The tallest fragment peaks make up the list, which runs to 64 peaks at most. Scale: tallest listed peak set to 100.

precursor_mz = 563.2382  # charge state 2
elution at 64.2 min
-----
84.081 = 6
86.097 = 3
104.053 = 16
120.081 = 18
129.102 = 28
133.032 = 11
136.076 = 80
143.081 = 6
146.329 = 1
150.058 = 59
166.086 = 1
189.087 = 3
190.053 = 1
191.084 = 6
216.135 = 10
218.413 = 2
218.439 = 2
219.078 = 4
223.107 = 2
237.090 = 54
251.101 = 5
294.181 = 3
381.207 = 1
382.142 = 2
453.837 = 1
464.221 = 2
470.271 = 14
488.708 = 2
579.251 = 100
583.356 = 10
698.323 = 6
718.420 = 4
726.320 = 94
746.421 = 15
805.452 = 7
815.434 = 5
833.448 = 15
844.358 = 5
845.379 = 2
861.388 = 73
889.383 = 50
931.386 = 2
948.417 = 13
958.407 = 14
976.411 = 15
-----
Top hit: RYGSDFYSM
Assignment confidence: almost certain
Molecular formula: C50H68N12O16S; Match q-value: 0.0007; Protein: Archaemetzincin-2 (AMZ2, Q86W34); Location: 204-212
Peaks accounted for:
150.058 y1
237.090 y2
464.221 b4
579.251 b5
726.320 b6
889.383 b7
976.411 b8
488.708 b8(2+)
219.078 y2-H2O
382.142 y3-H2O
958.407 b8-H2O
698.323 a6
861.388 a7
948.417 a8
223.107 int. YS-CO
251.101 int. YS
104.053 imm(M)
120.081 imm(F)
136.076 imm(Y)

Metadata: organism=Homo sapiens. Conditions of this sample: extract: MHC class I immunoprecipitated peptides. Enzyme field: none; sample not digested. Acquired on orbitrap.